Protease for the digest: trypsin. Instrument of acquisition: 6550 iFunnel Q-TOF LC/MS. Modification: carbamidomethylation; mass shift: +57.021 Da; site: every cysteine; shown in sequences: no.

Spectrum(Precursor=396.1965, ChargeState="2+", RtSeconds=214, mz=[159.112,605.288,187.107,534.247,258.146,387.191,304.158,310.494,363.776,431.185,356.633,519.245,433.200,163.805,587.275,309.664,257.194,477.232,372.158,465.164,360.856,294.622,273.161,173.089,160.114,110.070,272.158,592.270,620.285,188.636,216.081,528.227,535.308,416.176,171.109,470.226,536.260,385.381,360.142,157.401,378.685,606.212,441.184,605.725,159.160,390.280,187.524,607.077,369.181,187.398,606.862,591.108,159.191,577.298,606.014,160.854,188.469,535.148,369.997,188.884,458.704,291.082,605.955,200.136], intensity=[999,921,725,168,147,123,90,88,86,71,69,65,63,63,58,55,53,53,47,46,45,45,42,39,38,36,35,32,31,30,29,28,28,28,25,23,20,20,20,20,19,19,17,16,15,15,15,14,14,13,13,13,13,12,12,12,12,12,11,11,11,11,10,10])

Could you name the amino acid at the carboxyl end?
Residue: arginine (R).

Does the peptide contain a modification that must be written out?
The answer is no.

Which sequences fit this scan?
SVATEER - highly likely, 90%

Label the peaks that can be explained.
159.112 [a2], 605.288 [y5], 187.107 [b2], 534.247 [y4], 258.146 [b3], 387.191 [precursor-H2O 2+], 304.158 [y2], 433.200 [y3], 587.275 [y5-H2O], 173.089 [int(AT)], 160.114 [a2 iso1], 272.158 [int(VAT)], 416.176 [y3-NH3], 470.226 [b5-H2O]

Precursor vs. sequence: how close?
Theoretical m/z = 396.1983, thus error = -4.6 ppm.